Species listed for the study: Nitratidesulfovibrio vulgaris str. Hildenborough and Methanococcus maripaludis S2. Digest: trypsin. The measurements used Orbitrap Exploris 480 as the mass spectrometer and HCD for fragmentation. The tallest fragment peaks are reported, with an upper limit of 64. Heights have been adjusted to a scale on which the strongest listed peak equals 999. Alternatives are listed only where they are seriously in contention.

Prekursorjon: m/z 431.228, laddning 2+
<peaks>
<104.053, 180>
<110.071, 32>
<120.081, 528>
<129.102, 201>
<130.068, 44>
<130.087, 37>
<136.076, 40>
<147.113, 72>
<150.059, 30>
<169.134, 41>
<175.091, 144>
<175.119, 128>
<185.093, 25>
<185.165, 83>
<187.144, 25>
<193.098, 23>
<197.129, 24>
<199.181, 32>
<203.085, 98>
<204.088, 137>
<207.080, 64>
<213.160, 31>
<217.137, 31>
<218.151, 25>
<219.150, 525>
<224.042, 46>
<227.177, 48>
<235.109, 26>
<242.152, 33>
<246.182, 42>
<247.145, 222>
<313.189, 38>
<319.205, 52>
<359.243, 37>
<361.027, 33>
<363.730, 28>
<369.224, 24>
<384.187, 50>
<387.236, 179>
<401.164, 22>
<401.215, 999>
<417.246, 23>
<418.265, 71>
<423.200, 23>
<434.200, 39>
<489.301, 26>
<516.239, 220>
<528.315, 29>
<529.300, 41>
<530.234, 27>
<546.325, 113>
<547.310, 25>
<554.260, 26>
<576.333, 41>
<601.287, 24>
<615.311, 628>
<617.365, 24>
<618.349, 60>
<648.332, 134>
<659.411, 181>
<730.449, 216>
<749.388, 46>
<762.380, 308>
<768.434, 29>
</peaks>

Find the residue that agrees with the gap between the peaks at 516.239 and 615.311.
The gap comes to 99.072. The residue that fits is valine (V), residue mass 99.068.

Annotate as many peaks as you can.
120.081 [imm F], 175.119 [y1], 219.150 [a2], 247.145 [b2], 384.187 [y3-NH3], 401.215 [y3], 516.239 [y4], 615.311 [y5], 762.380 [y6]

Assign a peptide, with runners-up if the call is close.
1) VFVDPER - 99%